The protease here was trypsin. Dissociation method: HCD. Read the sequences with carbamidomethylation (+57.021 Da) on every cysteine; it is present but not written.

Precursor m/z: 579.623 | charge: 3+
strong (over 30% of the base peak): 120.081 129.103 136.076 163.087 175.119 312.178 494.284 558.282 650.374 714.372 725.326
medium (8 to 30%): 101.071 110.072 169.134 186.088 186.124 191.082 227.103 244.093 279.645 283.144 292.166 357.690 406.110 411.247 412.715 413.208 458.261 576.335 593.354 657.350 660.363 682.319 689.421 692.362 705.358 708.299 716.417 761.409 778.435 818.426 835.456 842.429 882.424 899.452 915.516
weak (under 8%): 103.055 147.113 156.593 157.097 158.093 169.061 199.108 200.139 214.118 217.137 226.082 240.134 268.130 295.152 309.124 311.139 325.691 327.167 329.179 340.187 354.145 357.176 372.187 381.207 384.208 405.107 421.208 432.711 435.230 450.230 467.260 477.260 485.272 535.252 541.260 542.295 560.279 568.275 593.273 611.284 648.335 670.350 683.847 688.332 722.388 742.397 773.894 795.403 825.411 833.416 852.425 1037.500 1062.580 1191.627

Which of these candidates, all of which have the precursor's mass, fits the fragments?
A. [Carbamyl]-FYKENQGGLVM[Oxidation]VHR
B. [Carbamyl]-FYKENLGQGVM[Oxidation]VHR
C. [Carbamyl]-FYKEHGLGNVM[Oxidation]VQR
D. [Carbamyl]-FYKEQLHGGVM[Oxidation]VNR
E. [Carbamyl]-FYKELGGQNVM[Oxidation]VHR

It is B, [Carbamyl]-FYKENLGQGVM[Oxidation]VHR.

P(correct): 0.90
Peaks accounted for: 175.12 (y1); 312.18 (y2); 156.59 (y2++); 411.25 (y3); 558.28 (y4); 279.65 (y4++); 657.35 (y5); 329.18 (y5++); 714.37 (y6); 357.69 (y6++); 842.43 (y7); 899.45 (y8); 450.23 (y8++); 692.36 (y12++); 773.89 (y13++); 191.08 (b1); 354.15 (b2); 611.28 (b4); 725.33 (b5); 158.09 (y1-NH3); 295.15 (y2-NH3); 494.28 (y4-CH4SO); 541.26 (y4-NH3); 593.35 (y5-CH4SO); 650.37 (y6-CH4SO); 325.69 (y6-CH4SO++); 778.44 (y7-CH4SO); 825.41 (y7-NH3); 413.21 (y7-NH3++); 835.46 (y8-CH4SO); 882.42 (y8-NH3); 1062.58 (y10-CH4SO); 1191.63 (y11-CH4SO); 660.36 (y12-CH4SO++); 683.85 (y12-NH3++); 593.27 (b4-H2O); 708.30 (b5-NH3); 163.09 (a1); 129.10 (internal GV-CO); 157.10 (internal GV); 186.09 (internal GQ); 226.08 (internal EN-H2O); 244.09 (internal EN); 292.17 (internal YK); 357.18 (internal ENL); 372.19 (internal KEN); 421.21 (internal YKE); 485.27 (internal KENL); 535.25 (internal YKEN); 101.07 (Q immonium); 110.07 (H immonium); 120.08 (F immonium); 136.08 (Y immonium)